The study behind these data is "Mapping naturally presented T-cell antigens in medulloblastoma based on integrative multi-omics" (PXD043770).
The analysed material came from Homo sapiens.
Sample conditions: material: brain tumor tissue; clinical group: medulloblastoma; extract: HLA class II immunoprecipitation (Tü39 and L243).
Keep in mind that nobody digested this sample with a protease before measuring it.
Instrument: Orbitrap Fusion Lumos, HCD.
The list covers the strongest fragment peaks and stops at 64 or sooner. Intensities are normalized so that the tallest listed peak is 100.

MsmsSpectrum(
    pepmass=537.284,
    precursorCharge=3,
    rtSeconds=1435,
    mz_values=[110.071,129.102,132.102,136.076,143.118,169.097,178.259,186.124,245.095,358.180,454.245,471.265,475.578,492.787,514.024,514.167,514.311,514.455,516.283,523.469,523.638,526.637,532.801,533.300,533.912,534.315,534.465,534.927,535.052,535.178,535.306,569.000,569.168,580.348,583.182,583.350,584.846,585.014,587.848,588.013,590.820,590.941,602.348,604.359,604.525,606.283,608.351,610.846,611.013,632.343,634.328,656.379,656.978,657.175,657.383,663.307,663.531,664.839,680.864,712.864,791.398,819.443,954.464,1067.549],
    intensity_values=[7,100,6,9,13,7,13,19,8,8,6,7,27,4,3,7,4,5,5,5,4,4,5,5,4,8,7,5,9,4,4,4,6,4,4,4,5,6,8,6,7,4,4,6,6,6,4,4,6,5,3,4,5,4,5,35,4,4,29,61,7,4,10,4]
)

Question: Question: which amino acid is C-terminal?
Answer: G, glycine.

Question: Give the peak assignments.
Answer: y6 at 606.28, y7 +G at 663.31, y8 +K at 791.40, y9 +Y at 954.46, y10 +I at 1067.55, y11²⁺ +I at 590.82, y13²⁺ +PM(ox) at 712.86, y13³⁺ at 475.58, b2 +GK at 186.12, b6 at 656.38, b7 +Y at 819.44, y13-CH4SO²⁺ at 680.86, b2-NH3 at 169.10, internal-PM(ox)I at 358.18, internal-PM(ox)II at 471.27, internal-PM(ox)IIY at 634.33, imm. Y at 136.08

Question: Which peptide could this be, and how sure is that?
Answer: GKPM(ox)IIYKGGTSREG [99%]